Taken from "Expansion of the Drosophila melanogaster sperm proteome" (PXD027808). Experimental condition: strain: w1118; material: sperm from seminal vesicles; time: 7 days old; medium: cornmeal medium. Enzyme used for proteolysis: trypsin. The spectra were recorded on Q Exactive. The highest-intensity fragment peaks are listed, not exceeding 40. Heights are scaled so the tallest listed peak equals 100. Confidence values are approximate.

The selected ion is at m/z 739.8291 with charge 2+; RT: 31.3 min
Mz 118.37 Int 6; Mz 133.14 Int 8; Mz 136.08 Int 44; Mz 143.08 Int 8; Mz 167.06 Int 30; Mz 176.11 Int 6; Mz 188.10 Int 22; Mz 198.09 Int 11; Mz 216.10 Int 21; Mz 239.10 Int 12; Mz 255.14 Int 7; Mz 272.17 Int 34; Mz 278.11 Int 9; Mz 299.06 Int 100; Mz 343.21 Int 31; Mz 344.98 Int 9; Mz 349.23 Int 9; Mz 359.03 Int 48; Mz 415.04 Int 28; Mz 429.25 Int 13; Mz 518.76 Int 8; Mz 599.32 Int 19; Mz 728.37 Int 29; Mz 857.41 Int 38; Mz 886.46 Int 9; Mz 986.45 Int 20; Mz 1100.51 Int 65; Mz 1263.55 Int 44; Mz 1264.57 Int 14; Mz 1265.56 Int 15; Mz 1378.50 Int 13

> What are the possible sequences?
NTYNEEEQQAPR
Confidence in the match: 99%

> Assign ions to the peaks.
136.08 (imm(Y)), 188.10 (a(2)), 198.09 (b(2)-H2O), 216.10 (b(2)), 255.14 (y(2)-NH3), 272.17 (y(2)), 343.21 (y(3)), 599.32 (y(5)), 728.37 (y(6)), 857.41 (y(7)), 986.45 (y(8)), 1100.51 (y(9)), 1263.55 (y(10))

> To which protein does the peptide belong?
Uncharacterized protein, isoform B (CG15703, A1ZAC8), residues 783 to 794 (other genes whose proteins hold it: 1).